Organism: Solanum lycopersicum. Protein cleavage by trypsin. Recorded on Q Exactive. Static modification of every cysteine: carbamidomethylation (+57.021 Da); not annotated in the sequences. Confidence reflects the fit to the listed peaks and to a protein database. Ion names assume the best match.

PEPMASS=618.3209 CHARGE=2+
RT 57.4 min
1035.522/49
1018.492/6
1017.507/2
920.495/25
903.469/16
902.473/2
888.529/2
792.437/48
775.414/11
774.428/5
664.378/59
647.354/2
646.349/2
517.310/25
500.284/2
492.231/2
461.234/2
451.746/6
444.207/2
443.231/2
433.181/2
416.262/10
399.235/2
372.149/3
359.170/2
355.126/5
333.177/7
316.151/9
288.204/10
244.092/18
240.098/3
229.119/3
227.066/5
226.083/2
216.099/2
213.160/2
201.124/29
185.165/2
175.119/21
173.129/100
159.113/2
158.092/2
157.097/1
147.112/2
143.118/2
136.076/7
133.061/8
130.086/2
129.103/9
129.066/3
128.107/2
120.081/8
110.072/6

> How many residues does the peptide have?
The peptide is 10 residues long.

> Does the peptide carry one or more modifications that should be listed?
No, none to report.

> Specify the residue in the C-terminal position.
Arginine, symbol R.

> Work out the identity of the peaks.
F immonium (120.081), y1-NH3 (158.092), a2 (173.129), y1 (175.119), b2 (201.124), int DQ-CO (216.099), int LD (229.119), int DQ (244.092), y2 (288.204), b3 (316.151), int DQQ (372.149), y3-NH3 (399.235), y3 (416.262), b4 (444.207), y7-H2O++ (451.746), y4-NH3 (500.284), y4 (517.310), y5-NH3 (647.354), y5 (664.378), y6-H2O (774.428), y6-NH3 (775.414), y6 (792.437), y7-NH3 (903.469), y7 (920.495), y8-H2O (1017.507), y8-NH3 (1018.492), y8 (1035.522)

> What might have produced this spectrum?
SLDQQFTQLR
Assignment confidence: very high, 99%
Runners-up: none

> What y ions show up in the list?
y1, y2, y3, y4, y5, y6, y7 and y8.

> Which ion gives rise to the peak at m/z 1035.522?
m/z 1035.522 is labelled y8, which refers to the last 8 residues (DQQFTQLR), charge 1+.

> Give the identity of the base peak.
m/z 173.129 = a2; the first 2 residues (SL), charge 1+, minus CO.